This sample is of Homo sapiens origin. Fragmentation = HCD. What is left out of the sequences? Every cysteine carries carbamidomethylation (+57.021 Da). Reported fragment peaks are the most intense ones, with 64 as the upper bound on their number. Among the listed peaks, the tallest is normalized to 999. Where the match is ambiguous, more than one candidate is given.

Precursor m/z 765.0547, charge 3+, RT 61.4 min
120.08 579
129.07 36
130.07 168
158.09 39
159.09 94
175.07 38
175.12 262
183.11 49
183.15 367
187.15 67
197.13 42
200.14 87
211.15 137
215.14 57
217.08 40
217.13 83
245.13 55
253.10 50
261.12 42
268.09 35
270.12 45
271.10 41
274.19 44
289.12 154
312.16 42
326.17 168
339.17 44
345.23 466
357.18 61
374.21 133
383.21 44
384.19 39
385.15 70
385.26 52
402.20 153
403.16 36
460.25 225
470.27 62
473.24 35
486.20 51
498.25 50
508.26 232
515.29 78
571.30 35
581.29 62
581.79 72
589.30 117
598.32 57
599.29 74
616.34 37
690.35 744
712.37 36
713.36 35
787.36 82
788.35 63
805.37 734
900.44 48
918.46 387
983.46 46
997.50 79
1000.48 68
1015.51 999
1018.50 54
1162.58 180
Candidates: {"SSNILTDWTIFPLDTEDAVR": "very strong"}
Modified residues: none
Formula: C102H157N25O35
Calculated monoisotopic mass: 2292.1274 Da
Explained intensity: 85%
Measured neutral mass: 2292.142 Da
Fragment assignments: 175.12 is y1, 274.19 is y2, 345.23 is y3, 460.25 is y4, 589.30 is y5, 690.35 is y6, 805.37 is y7, 918.46 is y8, 1015.51 is y9, 508.26 is y9^2+, 1162.58 is y10, 581.79 is y10^2+, 175.07 is b2, 289.12 is b3, 402.20 is b4, 515.29 is b5, 616.34 is b6, 158.09 is y1-NH3, 787.36 is y7-H2O, 788.35 is y7-NH3, 900.44 is y8-H2O, 997.50 is y9-H2O, 271.10 is b3-H2O, 384.19 is b4-H2O, 598.32 is b6-H2O, 713.36 is b7-H2O, 1000.48 is b9-H2O, 261.12 is a3, 374.21 is a4, 183.15 is int PL-CO, 187.15 is int LT-CO, 197.13 is int LT-H2O, 211.15 is int PL, 215.14 is int LT, 217.08 is int TD, 217.13 is int FP-CO, 245.13 is int FP, 326.17 is int PLD, 473.24 is int FPLD, 120.08 is F immonium, 159.09 is W immonium